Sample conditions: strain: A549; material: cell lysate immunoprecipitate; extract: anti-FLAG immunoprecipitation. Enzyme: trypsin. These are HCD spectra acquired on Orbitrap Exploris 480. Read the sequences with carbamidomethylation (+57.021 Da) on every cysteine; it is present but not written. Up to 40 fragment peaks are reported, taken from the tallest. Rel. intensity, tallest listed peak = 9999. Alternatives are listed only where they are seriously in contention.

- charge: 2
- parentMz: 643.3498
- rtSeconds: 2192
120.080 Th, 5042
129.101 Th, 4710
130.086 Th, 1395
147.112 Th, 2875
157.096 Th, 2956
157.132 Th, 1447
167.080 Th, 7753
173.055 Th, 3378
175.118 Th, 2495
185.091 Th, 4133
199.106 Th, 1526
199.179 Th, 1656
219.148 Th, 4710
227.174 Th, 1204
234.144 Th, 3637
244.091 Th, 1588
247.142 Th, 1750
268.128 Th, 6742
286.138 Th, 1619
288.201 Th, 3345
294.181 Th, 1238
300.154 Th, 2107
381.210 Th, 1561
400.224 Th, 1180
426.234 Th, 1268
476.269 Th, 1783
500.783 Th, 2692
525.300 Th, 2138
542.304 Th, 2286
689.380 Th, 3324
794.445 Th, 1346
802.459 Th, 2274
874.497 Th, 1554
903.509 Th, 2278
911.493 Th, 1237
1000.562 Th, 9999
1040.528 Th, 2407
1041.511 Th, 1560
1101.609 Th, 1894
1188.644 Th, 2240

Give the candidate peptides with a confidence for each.
* PSTPTINVLESK (almost certain, 99%)

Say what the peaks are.
- y1+ +K, 147.112
- y2+ +S, 234.144
- y4+ +LE, 476.269
- y6+ +NV, 689.380
- y7+ +I, 802.459
- y8+ +T, 903.509
- y9+ +P, 1000.562
- y9++, 500.783
- y10+ +T, 1101.609
- y11+ +S, 1188.644
- b2+ +PS, 185.091
- b3+ +T, 286.138
- y1-H2O+, 129.101
- y1-NH3+, 130.086
- y10-H2O++, 542.304
- b2-H2O+, 167.080
- b3-H2O+, 268.128
- a2+, 157.096
- internal-TP, 199.106
- internal-TPT, 300.154
- internal-PTIN, 426.234
- internal-PTINV, 525.300

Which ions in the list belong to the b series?
b2 and b3.

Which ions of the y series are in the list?
y1, y2, y4, y6, y7, y8, y9, y10 and y11.

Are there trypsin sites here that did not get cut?
There are none.